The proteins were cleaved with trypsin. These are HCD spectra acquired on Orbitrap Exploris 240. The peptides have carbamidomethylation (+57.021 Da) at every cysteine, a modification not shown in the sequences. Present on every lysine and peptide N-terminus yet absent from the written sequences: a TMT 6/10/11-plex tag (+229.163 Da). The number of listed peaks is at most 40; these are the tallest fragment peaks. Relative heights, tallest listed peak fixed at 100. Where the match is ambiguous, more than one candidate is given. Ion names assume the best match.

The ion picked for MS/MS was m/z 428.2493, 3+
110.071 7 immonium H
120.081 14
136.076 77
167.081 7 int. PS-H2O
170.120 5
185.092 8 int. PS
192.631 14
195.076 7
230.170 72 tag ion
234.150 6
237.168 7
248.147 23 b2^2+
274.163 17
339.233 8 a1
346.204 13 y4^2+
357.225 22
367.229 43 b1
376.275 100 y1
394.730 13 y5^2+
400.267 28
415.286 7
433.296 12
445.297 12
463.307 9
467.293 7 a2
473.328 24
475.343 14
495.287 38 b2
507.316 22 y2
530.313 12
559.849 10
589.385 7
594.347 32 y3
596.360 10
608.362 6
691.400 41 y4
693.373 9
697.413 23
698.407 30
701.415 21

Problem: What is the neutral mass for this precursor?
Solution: A neutral mass of 1281.726 Da follows from (m/z − 1.00728) × 3.

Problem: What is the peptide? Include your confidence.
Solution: HQPPSMK
Confidence: 99%

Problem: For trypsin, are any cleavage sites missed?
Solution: Missed sites: 0.